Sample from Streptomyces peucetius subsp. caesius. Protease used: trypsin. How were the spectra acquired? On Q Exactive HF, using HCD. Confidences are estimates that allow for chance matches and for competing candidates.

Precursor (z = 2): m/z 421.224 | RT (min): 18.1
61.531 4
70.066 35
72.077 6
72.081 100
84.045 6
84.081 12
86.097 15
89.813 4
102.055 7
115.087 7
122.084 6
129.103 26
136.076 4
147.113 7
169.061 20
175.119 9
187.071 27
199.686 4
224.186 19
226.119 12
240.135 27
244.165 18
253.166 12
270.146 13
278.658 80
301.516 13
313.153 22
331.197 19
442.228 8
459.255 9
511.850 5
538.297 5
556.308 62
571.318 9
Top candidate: EGVPQSPK, 0.99
PTMs: none; Formula: C36H60N10O13; Theoretical neutral mass: 840.4341 Da; Residues the ladder does not order: E1-G2
Peak annotations: y1 147.113, y2 244.165, y3 331.197, y4 459.255, y5 556.308, y5(2+) 278.658, b2 187.071, y1-18 129.103, y4-17 442.228, y5-18 538.297, y5-17(2+) 270.146, b2-18 169.061, a1 102.055, PQ internal 226.119, PQS internal 313.153, imm. P 70.066, imm. V 72.081, imm. E-18 84.045, imm. K-17 84.081